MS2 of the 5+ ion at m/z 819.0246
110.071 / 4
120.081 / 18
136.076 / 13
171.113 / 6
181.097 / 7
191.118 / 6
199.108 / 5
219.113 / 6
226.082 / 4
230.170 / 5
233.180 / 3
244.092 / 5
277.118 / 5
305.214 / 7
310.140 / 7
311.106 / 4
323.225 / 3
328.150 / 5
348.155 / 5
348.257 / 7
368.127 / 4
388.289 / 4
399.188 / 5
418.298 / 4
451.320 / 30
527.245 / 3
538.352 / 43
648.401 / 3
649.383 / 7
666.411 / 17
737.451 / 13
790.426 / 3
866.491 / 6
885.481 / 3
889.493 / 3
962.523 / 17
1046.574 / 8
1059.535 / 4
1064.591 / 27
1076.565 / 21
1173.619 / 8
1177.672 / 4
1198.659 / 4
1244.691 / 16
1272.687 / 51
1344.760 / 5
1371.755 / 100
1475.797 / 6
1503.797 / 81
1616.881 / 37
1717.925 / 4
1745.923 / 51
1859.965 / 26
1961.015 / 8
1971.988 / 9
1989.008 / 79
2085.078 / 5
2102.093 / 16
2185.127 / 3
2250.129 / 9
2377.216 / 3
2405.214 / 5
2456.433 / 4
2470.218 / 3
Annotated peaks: 451.320 = y1 +K(tmtpro), 538.352 = y2 +S, 666.411 = y3 +Q, 737.451 = y4 +A, 866.491 = y5 +E, 1064.591 = y7 +PT, 1177.672 = y8 +L, 962.523 = b6, 1076.565 = b7 +N, 1173.619 = b8 +P, 1272.687 = b9 +V, 1371.755 = b10 +V, 648.401 = y3-H2O, 649.383 = y3-NH3, 1046.574 = y7-H2O, 1059.535 = b7-NH3, 1244.691 = a9, 171.113 = int VA, 181.097 = int PT-H2O, 191.118 = int AF-CO, 199.108 = int PT, 219.113 = int AF, 226.082 = int EN-H2O, 244.092 = int EN, 277.118 = int FE, 310.140 = int PTE-H2O, 311.106 = int M(ox)Y, 328.150 = int PTE, 348.155 = int AFE, 368.127 = int M(ox)YG, 399.188 = int PTEA, 527.245 = int PTEAQ, 120.081 = immonium F, 136.076 = immonium Y, 305.214 = whole tag
Ranking:
1. (tmtpro)-SAIRDDNPVVMLENELM(ox)YGVAFELPTEAQSK(tmtpro) (prob. 50%)
2. (tmtpro)-SAIRDDNPVVM(ox)LENELMYGVAFELPTEAQSK(tmtpro) (prob. 40%)
Localization is not certain.
Taxon: Rattus norvegicus

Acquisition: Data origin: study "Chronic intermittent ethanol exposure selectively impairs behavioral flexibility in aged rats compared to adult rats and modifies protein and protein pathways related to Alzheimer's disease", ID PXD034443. Species of origin: Rattus norvegicus. Recorded for this sample: material: hippocampus; time: aged (70 weeks old at start); tmt mix: ethanol gavage and water gavage rats; fraction: 21. Protein digestion was performed with trypsin. Source instrument: Q Exactive HF.